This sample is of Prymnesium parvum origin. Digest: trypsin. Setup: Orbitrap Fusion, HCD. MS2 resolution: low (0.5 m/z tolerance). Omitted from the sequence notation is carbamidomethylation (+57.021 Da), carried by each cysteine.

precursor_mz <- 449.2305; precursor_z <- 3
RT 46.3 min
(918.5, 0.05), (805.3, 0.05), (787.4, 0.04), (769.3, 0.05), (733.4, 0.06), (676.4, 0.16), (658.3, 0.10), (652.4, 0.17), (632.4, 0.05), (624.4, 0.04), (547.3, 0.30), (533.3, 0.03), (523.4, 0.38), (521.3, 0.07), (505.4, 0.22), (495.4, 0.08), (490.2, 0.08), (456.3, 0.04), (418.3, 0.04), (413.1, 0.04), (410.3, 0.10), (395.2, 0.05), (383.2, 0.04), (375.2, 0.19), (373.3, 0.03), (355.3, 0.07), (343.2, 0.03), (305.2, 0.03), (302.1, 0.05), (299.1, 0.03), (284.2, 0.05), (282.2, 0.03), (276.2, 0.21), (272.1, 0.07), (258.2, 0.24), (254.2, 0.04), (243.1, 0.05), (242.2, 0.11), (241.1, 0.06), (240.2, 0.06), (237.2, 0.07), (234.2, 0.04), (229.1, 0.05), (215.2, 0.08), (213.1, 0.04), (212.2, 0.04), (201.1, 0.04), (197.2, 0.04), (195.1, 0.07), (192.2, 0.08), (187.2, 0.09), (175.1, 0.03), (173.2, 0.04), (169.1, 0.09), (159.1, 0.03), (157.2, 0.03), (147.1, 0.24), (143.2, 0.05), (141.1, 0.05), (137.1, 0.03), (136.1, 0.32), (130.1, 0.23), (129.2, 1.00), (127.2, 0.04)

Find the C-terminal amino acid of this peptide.
K, that is, lysine.

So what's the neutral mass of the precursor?
It comes to 1344.670 Da, via (m/z − 1.00728) × 3.

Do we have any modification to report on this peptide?
No modification to report.

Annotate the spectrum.
y1 147.1, y2 276.2, y3 375.2, y4 490.2, y5 547.3, y6 676.4, y7 805.3, y8 918.5, b2 187.2, y1-H2O 129.2, y2-H2O 258.2, y6-H2O 658.3, y7-H2O 787.4, b2-H2O 169.1, b3-H2O 282.2, b4-H2O 410.3, b6-H2O 652.4, a2 159.1, a3 272.1, b5-H2O or y9(2+) 523.4

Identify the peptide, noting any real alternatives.
EGLKLEEGDVEK (confidence 0.99)

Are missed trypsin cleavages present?
1, located after K4.

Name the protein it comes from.
Histidine kinase/HSP90-like ATPase domain-containing protein (AB1Y20_016656, A0AB34ICA3), residues 602 to 613.